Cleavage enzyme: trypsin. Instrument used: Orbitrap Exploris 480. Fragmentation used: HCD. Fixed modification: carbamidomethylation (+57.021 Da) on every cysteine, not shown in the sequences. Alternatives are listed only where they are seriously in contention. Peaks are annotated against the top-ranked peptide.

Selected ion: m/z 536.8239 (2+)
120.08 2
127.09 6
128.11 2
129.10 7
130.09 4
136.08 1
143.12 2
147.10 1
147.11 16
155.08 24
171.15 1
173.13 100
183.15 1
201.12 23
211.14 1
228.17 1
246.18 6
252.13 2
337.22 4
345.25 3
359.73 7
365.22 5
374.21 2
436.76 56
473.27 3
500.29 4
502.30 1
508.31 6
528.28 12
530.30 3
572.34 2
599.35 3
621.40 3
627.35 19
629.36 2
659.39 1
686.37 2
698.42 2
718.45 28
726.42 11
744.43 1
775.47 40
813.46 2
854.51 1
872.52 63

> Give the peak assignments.
- internal PG-CO, 127.09
- y1-H2O+, 129.10
- y1-NH3+, 130.09
- imm Y, 136.08
- y1+, 147.11
- internal PG, 155.08
- a2+, 173.13
- internal LP-CO, 183.15
- b2+, 201.12
- internal LP, 211.14
- y2-H2O+, 228.17
- y2+, 246.18
- internal PGP, 252.13
- y3+, 345.25
- y6++, 359.73
- internal LPGP, 365.22
- internal PLY, 374.21
- y8++, 436.76
- internal PLYV, 473.27
- y4+, 508.31
- internal PGPLY, 528.28
- internal PLYVV, 572.34
- y5+, 621.40
- internal PGPLYV, 627.35
- y6+, 718.45
- y7+, 775.47
- y8+, 872.52

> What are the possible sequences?
SLPGPLYVVK
How sure: near certain

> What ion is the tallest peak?
The ion at m/z 173.13 is a2+, corresponding to the first 2 residues (SL), charge 1+, minus CO.